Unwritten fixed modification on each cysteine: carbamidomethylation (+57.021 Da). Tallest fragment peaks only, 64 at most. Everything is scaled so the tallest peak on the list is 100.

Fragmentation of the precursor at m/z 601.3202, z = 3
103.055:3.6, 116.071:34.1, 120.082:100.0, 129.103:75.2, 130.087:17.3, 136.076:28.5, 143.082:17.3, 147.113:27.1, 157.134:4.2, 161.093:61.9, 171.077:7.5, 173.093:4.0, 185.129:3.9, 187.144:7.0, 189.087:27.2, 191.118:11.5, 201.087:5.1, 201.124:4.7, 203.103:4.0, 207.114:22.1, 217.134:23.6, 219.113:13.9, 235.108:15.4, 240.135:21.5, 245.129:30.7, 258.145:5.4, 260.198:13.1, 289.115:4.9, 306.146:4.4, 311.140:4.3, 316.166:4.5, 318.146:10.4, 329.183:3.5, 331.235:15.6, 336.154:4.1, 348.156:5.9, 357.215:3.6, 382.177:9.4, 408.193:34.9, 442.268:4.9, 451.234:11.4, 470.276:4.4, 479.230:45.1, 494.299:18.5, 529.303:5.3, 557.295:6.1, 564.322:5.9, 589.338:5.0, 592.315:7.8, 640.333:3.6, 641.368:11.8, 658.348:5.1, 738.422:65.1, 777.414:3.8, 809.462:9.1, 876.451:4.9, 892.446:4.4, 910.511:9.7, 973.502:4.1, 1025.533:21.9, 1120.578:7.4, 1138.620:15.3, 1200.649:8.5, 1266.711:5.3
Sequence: TSFAEKLDTAPFYAIK
Confidence: 0.99
Could also be: none
Modifications: none; Formula: C85H128N18O25; Calculated monoisotopic mass: 1800.9298 Da; Precursor mass error: +5.0 ppm; Explained intensity: 85%; Bonds covered: 13 of 15
Fragment matches: 120.082 -> imm F, 129.103 -> y1-18, 130.087 -> y1-17, 136.076 -> imm Y, 147.113 -> y1, 157.134 -> internal AI-28, 161.093 -> a2, 171.077 -> b2-18, 173.093 -> internal TA, 185.129 -> internal AI, 189.087 -> b2, 191.118 -> internal FA-28, 201.087 -> internal AE, 207.114 -> internal SF-28, 217.134 -> internal PF-28, 219.113 -> internal FA, 235.108 -> internal SF, 240.135 -> internal EK-18, 245.129 -> internal PF, 258.145 -> internal EK, 260.198 -> y2, 306.146 -> internal SFA, 311.140 -> internal FY, 316.166 -> internal APF, 318.146 -> b3-18, 329.183 -> internal AEK, 331.235 -> y3, 336.154 -> b3, 348.156 -> internal FAE, 357.215 -> internal KLD, 382.177 -> internal FYA, 408.193 -> internal PFY, 442.268 -> internal AEKL, 479.230 -> internal APFY, 494.299 -> y4, 592.315 -> internal PFYAI, 641.368 -> y5, 738.422 -> y6, 777.414 -> b7, 809.462 -> y7, 892.446 -> b8, 910.511 -> y8, 1025.533 -> y9, 1138.620 -> y10, 1266.711 -> y11

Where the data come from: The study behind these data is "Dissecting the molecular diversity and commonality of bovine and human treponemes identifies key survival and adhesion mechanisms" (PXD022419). Sample details: material: cell pellet. Proteins were cut into peptides with trypsin. The measurements were made on Q Exactive.